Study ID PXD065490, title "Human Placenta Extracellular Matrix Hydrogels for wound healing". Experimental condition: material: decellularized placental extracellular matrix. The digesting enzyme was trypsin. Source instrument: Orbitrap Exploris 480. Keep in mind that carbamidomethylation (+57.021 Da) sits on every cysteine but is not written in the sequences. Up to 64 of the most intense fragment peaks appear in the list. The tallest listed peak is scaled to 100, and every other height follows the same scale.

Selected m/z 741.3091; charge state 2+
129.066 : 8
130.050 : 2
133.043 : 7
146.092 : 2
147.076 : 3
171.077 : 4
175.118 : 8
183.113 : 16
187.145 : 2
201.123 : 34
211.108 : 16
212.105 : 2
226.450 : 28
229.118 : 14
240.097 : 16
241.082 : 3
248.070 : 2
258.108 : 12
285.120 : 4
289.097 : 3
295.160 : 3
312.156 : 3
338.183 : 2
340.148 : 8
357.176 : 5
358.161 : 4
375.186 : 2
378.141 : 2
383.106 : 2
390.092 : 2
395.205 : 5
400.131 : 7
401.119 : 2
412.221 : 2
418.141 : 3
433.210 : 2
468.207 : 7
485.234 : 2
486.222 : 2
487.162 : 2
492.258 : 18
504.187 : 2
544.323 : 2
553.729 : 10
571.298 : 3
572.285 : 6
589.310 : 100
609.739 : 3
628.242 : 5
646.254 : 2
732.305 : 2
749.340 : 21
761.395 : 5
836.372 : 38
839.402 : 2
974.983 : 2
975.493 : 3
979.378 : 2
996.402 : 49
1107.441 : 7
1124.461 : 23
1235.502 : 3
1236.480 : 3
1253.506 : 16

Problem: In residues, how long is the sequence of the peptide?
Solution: 12 residues in total.

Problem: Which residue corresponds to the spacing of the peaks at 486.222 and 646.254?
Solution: The gap comes to 160.032. The residue that fits is cysteine (C) with carbamidomethylation, residue mass 160.031.

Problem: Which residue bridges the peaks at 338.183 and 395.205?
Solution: The gap amounts to 57.022; the matching residue is glycine (G) at residue mass 57.021.

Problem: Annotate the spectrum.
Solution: 175.118 is y1 +R; 338.183 is y2 +Y; 395.205 is y3 +G; 492.258 is y4 +P; 589.310 is y5 +P; 749.340 is y6 +C; 836.372 is y7 +S; 996.402 is y8 +C; 1124.461 is y9 +Q; 1253.506 is y10 +E; 229.118 is b2 +EV; 358.161 is b3 +E; 486.222 is b4 +Q; 646.254 is b5 +C; 572.285 is y5-17; 979.378 is y8-17; 1107.441 is y9-17; 553.729 is y9-18^2+; 1235.502 is y10-18; 1236.480 is y10-17; 211.108 is b2-18; 340.148 is b3-18; 468.207 is b4-18; 628.242 is b5-18; 201.123 is a2; 732.305 is parent-18^2+; 240.097 is int(EQ-18); 248.070 is int(CS); 258.108 is int(EQ); 289.097 is int(QC); 357.176 is int(VEQ); 400.131 is int(EQC-18); 418.141 is int(EQC); 133.043 is imm(C(cam))

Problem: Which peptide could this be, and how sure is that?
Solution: EVEQCSCPPGYR
Certainty: 99%

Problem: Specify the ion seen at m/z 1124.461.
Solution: The annotation at m/z 1124.461 is y9, which stands for the last 9 residues (QCSCPPGYR), charge 1+.

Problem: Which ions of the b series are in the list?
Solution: b2, b3, b4 and b5.